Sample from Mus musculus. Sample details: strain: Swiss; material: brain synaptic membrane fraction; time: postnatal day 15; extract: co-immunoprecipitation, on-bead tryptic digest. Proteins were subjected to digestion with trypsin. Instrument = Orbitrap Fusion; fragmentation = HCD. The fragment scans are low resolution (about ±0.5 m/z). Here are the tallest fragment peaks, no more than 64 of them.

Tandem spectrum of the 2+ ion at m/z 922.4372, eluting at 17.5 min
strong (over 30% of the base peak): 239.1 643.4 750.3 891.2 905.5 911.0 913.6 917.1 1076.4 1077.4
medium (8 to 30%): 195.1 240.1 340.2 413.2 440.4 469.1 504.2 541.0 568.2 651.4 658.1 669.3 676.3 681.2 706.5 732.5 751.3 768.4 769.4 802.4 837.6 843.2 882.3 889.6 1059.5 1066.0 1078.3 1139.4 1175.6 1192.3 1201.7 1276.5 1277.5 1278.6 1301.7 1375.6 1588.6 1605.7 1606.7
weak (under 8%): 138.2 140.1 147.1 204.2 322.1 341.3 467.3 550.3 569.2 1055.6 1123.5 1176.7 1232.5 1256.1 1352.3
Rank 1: THTEVTVPTSN[+0.9840]GDQTQK
How sure: 95%
PTMs: deamidation on N11
Chemical formula: C75H122N22O32
Theoretical neutral mass: 1842.8596 Da
Error: +0.2 ppm
Share of listed intensity explained: 52%
Bonds covered: 9 of 16
Source protein: Protein 4.1 (Epb41, P48193)
Protein positions: 613-629
Assignments:
1076.4: y10
239.1: b2
1077.4: y10 iso1
913.6: parent-H2O²⁺
750.3: b7-H2O
469.1: b4
768.4: b7
1175.6: y11
1276.5: y12
568.2: b5
651.4: b6-H2O
751.3: b7-H2O iso1
676.3: y6
1277.5: y12 iso1
340.2: b3
769.4: b7 iso1
669.3: b6
504.2: y4
1605.7: y15
1059.5: y10-NH3
1588.6: y15-NH3
1375.6: y13
322.1: b3-H2O
550.3: b5-H2O
1176.7: y11 iso1
147.1: y1
569.2: b5 iso1